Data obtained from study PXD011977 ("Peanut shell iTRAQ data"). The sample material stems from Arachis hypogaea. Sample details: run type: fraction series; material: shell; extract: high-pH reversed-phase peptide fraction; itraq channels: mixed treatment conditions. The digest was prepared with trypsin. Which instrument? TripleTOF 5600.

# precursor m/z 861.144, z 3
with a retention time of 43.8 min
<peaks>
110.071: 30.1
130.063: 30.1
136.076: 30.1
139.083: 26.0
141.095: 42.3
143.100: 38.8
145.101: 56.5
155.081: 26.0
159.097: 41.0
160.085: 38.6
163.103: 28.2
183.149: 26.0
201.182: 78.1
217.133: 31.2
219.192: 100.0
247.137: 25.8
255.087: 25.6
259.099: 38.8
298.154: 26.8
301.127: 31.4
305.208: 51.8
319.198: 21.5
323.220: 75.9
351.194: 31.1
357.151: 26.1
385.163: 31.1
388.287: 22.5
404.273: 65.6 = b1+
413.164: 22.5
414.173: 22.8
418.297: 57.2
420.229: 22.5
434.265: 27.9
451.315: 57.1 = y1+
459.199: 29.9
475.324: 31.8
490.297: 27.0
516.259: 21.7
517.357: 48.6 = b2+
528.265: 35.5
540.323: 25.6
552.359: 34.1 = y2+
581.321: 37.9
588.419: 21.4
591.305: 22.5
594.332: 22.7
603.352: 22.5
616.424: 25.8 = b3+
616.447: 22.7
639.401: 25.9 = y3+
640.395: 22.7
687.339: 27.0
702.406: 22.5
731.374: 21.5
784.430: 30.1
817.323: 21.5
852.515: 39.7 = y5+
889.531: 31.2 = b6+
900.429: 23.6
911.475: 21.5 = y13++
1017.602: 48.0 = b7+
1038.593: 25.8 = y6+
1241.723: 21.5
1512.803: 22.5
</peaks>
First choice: [iTRAQ8plex]-VLVGSEQGPMQLWNVSTK[iTRAQ8plex] - firm
Molecular formula: C101[13C]14H189N29[15N]2O33S
Bonds covered: 11 of 17
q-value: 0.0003
Observed mass: 2580.410 Da
Order taken from the database: G4-S5, G8-L12, N14-V15